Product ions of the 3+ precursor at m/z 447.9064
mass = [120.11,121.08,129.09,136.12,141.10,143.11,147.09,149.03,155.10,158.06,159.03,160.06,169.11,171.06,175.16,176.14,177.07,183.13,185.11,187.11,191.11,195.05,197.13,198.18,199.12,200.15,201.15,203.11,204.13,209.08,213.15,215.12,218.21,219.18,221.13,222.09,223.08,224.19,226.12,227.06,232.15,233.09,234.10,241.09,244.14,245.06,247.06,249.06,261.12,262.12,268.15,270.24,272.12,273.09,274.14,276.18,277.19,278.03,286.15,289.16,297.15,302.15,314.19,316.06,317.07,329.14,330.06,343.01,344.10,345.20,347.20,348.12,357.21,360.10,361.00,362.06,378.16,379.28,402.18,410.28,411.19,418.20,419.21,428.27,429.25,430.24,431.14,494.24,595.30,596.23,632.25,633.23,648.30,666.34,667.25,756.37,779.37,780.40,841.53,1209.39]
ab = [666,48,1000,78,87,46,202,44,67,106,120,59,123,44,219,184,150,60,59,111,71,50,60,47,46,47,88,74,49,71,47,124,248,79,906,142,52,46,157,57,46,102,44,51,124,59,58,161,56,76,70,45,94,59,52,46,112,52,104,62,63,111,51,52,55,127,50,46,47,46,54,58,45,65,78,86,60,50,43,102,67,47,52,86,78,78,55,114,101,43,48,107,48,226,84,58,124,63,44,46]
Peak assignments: 147.09 = y(1) | 218.21 = y(2) | 347.20 = y(3) | 494.24 = y(4) | 595.30 = y(5) | 666.34 = y(6) | 779.37 = y(7) | 249.06 = b(2) | 129.09 = y(1)-H2O | 200.15 = y(2)-H2O | 201.15 = y(2)-NH3 | 329.14 = y(3)-H2O | 302.15 = b(3)-H2O | 221.13 = a(2) | 120.11 = Imm-F | 596.23 = y(5) M+1 | 667.25 = y(6) M+1 | 780.40 = y(7) M+1
First choice: TFADKLATFEAK
P(correct): 0.99
Mods: none
Explained intensity: 43%
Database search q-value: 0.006
Neutral mass: 1340.697 Da
Residues whose order the peaks leave open: T1-F2, A3-K5

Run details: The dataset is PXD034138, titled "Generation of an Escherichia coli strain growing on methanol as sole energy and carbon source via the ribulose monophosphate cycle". This one is from Escherichia coli. Experimental condition: material: cells. Enzymatic digestion was performed using trypsin. MS instrument: Orbitrap Fusion Lumos. The fragment scans are low resolution (about ±0.5 m/z).